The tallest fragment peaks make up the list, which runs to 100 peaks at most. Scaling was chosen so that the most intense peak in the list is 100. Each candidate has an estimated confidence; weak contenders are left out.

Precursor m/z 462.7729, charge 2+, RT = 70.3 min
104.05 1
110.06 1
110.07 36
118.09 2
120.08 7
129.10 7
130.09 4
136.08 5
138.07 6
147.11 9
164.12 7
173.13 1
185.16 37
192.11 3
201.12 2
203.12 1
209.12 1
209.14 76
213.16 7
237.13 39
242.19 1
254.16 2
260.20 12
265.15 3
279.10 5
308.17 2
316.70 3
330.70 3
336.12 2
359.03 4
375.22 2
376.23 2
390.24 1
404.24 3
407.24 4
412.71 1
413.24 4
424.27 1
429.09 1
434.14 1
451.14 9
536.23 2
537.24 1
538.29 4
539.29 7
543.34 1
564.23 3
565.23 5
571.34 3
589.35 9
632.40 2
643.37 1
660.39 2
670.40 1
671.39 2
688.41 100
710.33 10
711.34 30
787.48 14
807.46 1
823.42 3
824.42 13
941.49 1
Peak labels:
- immonium H, 110.07
- y1, 118.09
- immonium F, 120.08
- a2, 209.14
- b2, 237.13
- int. PR, 254.16
- y2, 265.15
- b6(2+), 330.70
- b7(2+), 404.24
- int. VPRA, 424.27
- int. PRAVF, 571.34
- a6, 632.40
- b6-17, 643.37
- b6, 660.39
- y6-17, 671.39
- y6, 688.41
- y7, 787.48
- b7, 807.46
Best match: HVPRAVFV
Certainty: probable, 85%
Modified residues: none; Theoretical neutral mass: 923.5341 Da; Precursor error: -3.1 ppm; Intensity explained: 55%; Bonds covered: 4 of 7; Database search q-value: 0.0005; Neutral mass: 923.531 Da

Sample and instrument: Sample: Homo sapiens. Sample details: material: brain; extract: sarkosyl-insoluble fraction; method: label-free LC-MS/MS, Q Exactive Plus. Proteins were digested with trypsin. Ions fragmented via HCD.